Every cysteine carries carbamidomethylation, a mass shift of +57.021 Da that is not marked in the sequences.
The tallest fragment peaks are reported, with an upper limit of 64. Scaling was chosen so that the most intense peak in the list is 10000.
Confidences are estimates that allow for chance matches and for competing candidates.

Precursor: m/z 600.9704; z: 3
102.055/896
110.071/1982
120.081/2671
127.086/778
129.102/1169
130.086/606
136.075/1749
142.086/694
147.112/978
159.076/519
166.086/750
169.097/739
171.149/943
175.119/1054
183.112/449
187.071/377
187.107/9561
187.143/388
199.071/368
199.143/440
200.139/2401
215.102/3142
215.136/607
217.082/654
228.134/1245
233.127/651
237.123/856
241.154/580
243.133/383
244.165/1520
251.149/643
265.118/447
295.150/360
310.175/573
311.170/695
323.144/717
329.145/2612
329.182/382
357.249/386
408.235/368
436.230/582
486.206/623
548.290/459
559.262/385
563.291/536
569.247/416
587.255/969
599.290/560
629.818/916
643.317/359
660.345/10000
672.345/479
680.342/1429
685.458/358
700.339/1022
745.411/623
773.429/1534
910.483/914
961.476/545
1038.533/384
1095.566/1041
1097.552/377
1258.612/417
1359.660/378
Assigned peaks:
| m/z | ion |
|---|---|
| 110.071 | Imm-H |
| 120.081 | Imm-F |
| 136.075 | Imm-Y |
| 175.119 | y1 |
| 187.107 | a2 |
| 187.143 | int(IT-28) |
| 200.139 | int(NI-28) |
| 215.102 | b2 |
| 215.136 | int(IT) |
| 228.134 | int(NI) |
| 237.123 | int(TY-28) |
| 251.149 | int(HI) |
| 265.118 | int(TY) |
| 311.170 | int(NIT-18) |
| 323.144 | int(GGAH) |
| 329.145 | b3 |
| 329.182 | int(NIT) |
| 548.290 | y11^2 |
| 563.291 | y5 |
| 629.818 | y12^2 |
| 643.317 | y6-17 |
| 660.345 | y6 |
| 680.342 | y13^2 |
| 773.429 | y7 |
| 910.483 | y8 |
| 1038.533 | y10 |
| 1095.566 | y11 |
Match: DVNITYGGAHIPGSPFR (99%)
Modifications: none | Explained intensity: 68% | Protein match: Filamin-B (FLNB, O75369) | Protein positions: 1396-1412 | Organism: Homo sapiens | Measured neutral mass: 1799.889 Da | Order taken from the database: D1-V2, G8-A9, G13-F16

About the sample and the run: Sample source (organism): Homo sapiens. Sample conditions: run type: fraction series; strain: MHCC97H; material: cells; health: hepatocellular carcinoma; method: Q Exactive, data-dependent LC-MS/MS. Precursor fragmentation: HCD.